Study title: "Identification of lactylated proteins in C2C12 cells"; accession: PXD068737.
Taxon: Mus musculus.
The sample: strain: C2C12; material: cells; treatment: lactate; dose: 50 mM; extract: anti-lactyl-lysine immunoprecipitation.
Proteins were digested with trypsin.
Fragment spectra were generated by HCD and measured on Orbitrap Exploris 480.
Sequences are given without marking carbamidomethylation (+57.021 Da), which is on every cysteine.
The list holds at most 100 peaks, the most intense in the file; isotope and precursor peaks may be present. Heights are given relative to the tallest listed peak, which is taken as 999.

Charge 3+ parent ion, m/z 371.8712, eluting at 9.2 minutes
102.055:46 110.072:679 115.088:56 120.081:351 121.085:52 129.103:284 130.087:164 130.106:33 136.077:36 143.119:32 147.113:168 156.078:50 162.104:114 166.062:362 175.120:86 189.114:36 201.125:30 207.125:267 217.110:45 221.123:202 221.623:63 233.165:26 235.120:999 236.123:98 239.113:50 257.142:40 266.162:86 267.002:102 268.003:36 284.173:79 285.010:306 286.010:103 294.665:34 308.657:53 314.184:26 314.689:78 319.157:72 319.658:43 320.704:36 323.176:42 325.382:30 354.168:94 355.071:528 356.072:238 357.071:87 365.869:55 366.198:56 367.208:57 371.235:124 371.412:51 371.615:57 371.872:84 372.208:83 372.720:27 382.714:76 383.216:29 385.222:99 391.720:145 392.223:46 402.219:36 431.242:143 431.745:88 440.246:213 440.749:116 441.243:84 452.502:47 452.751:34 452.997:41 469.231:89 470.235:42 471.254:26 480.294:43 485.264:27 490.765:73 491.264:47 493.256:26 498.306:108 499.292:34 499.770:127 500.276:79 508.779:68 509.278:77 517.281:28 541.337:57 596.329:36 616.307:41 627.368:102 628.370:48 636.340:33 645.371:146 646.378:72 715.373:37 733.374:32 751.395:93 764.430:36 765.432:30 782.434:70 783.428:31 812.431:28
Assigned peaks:
- 110.072: immonium H
- 120.081: immonium F
- 121.085: immonium F isotope
- 129.103: y1-H2O+
- 130.087: y1-NH3+
- 130.106: y1-H2O+ isotope
- 147.113: y1+
- 207.125: a2+
- 217.110: b2-H2O+
- 235.120: b2+
- 236.123: b2+ isotope
- 239.113: internal-TH
- 266.162: y2-H2O+
- 284.173: y2+
- 308.657: b5++
- 314.184: y5-H2O++
- 365.869: prec-H2O+++
- 366.198: prec-NH3+++
- 367.208: y3-H2O+
- 371.872: prec+++
- 372.208: prec+++ isotope
- 382.714: y6-H2O++
- 383.216: y6-H2O++ isotope
- 385.222: y3+
- 391.720: y6++
- 392.223: y6++ isotope
- 431.242: y7-H2O++
- 431.745: y7-H2O++ isotope
- 440.246: y7++
- 440.749: y7++ isotope
- 469.231: b4+
- 470.235: b4+ isotope
- 480.294: y4-H2O+
- 498.306: y4+
- 499.770: y8-H2O++
- 500.276: y8-H2O++ isotope
- 508.779: y8++
- 509.278: y8++ isotope
- 616.307: b5+
- 627.368: y5-H2O+
- 628.370: y5-H2O+ isotope
- 645.371: y5+
- 646.378: y5+ isotope
- 764.430: y6-H2O+
- 765.432: y6-H2O+ isotope
- 782.434: y6+
- 812.431: b7-H2O+
Best candidate: PHPHFLTHK (high)
Modified residues: none
Chemical formula: C53H76N16O11
Precursor mass error: +3.4 ppm
Backbone bonds with an ion: 8 of 8
From protein: Unconventional myosin-Ic (Myo1c, Q9WTI7)
Organism: Mus musculus
Observed mass: 1112.592 Da
Residues whose order the peaks leave open: none